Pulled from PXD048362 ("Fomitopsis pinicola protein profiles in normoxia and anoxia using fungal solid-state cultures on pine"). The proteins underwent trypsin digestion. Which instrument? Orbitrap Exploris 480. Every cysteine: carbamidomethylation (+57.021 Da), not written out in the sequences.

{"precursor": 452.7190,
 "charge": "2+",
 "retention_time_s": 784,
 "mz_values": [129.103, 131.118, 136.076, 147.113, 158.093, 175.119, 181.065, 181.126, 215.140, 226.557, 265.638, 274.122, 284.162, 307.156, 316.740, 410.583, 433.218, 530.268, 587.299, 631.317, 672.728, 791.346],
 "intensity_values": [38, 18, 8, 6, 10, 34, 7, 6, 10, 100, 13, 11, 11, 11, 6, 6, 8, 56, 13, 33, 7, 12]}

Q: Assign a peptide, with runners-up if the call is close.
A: ICTPGSGGR
Estimated probability: 99%

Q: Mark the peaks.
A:
m/z 175.12: y1
m/z 433.22: y5
m/z 530.27: y6
m/z 265.64: y6(2+)
m/z 631.32: y7
m/z 791.35: y8
m/z 274.12: b2
m/z 158.09: y1-17
m/z 307.16: y7-18(2+)

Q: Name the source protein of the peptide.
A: Acetyl-CoA synthetase-like protein (FOMPIDRAFT_1144338, S8EBM3, Fomitopsis schrenkii), residues 372 to 380.

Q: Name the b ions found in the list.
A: b2.